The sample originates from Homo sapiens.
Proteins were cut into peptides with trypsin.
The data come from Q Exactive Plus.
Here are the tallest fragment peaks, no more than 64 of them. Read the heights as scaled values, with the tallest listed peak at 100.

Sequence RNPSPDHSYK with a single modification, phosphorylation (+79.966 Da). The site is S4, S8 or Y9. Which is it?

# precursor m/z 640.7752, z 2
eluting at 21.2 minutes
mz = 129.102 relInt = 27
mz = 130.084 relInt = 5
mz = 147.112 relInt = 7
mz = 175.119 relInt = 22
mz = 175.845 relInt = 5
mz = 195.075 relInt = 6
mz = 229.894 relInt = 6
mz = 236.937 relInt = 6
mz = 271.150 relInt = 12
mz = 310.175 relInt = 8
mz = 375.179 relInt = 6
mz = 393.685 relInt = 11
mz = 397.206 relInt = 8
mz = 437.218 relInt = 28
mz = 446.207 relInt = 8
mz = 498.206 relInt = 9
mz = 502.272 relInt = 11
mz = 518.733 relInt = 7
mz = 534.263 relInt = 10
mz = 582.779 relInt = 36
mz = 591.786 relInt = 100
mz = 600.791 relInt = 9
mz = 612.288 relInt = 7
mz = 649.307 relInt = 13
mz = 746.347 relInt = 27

RNPS(+79.97)PDHSYK, modified at S4. On the basis of y3 at 397.206, y4 at 534.263 and y6 at 746.347, the site that fits is S4, not S8. S4 accounts for y3 at 397.206, y4 at 534.263 and y6 at 746.347, which Y9 cannot do.

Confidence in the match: high, 99%
Peak identities:
y1-H2O	129.10
y1-NH3	130.08
y1	147.11
b2	271.15
y2	310.18
b7-H3PO4^2+	393.69
y3	397.21
b9-H3PO4^2+	518.73
y4	534.26
precursor-H3PO4^2+	591.79
y6	746.35